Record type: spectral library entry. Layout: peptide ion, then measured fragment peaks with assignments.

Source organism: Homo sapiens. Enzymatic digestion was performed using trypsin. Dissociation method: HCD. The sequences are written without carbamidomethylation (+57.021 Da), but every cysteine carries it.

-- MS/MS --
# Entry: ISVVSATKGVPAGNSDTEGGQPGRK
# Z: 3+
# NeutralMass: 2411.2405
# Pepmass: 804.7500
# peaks
- 1007.50, 999 [y21²⁺]
- 736.35, 790 [y15²⁺ isotope]
- 282.18, 780 [b3-H2O]
- 942.56, 739 [b10]
- 735.85, 703 [y15²⁺]
- 457.29, 653 [y4]
- 877.94, 409 [y18²⁺]
- 928.47, 404 [y19²⁺]
- 1057.04, 399 [y22²⁺]
- 699.40, 376 [y7]
- 129.10, 361 [y1-H2O]
- 814.40, 360 [y17²⁺ isotope]
- 799.09, 332 [parent-NH3³⁺]
- 1150.08, 311 [y24²⁺]
- 201.12, 304 [b2]
- 300.19, 286 [b3]
- 465.75, 278
- 813.90, 243 [y17²⁺]
- 738.72, 224
- 767.06, 214 [y24³⁺]
- 963.99, 211 [y20²⁺]
- 1470.69, 209 [y15]
- 173.13, 203 [a2]
- 399.26, 199 [b4]
- 1048.53, 195 [y22-NH3²⁺]
- 700.39, 193
- 798.75, 190 [parent-H2O³⁺]
- 999.49, 176
- 465.25, 176 [y9²⁺]
- 705.03, 145 [y22³⁺]
- 828.44, 112 [y8]
- 542.22, 109 [internal-PAGNSD]
- 661.83, 104
- 371.27, 103 [a4]
- 727.34, 99 [y15-NH3²⁺]
- 1044.51, 97 [y10]
- 1107.57, 95
- 544.31, 93
- 643.38, 90
- 286.18, 86 [internal-SVV]
- 738.05, 86 [y23³⁺]
- 672.01, 86
- 147.11, 82 [y1]
- 169.10, 82 [internal-PA]
- 998.50, 81 [y21-H2O²⁺]
- 783.38, 81
- 955.48, 80 [y20-NH3²⁺]
- 566.78, 72
- 414.72, 71 [y8²⁺]
- 793.41, 70
- 2318.27, 69
- 787.35, 69
- 183.11, 66 [b2-H2O]
- 785.39, 65 [y16²⁺]
- 1014.41, 64
- 633.24, 64
- 888.72, 63
- 630.88, 62
- 2344.44, 60
- 1070.00, 60
- 1739.84, 59
- 2349.22, 58
- 422.24, 56
- 1239.51, 56
Est. probability: 90%

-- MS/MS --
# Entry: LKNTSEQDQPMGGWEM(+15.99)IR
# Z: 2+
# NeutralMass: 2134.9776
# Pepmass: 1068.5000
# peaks
- 1036.50, 999 [parent-CH4SO²⁺]
- 1092.50, 725 [y9]
- 129.10, 524
- 916.44, 503 [b8]
- 1028.49, 459
- 1044.49, 381 [b9]
- 1059.49, 344 [parent-H2O²⁺]
- 1220.55, 310 [y10]
- 175.12, 289 [y1]
- 864.40, 261 [y7]
- 801.41, 205 [b7]
- 356.23, 133 [b3]
- 1027.49, 113
- 1335.58, 92 [y11]
- 242.19, 87 [b2]
- 1679.74, 81
- 544.31, 76 [b5]
- 1039.64, 75
- 1025.51, 74
- 605.98, 70
- 1411.89, 70
- 476.86, 68
- 1894.81, 67 [y16]
- 1272.58, 66 [b11]
- 1230.37, 66
- 225.16, 65 [b2-NH3]
- 576.81, 65
- 712.75, 62
- 599.44, 61
- 1048.17, 60
- 233.80, 57
- 260.77, 56
- 564.28, 56 [y4]
- 122.72, 55
- 314.68, 52
- 134.48, 52
- 152.79, 51
- 193.03, 50
- 193.11, 49
Est. probability: 99%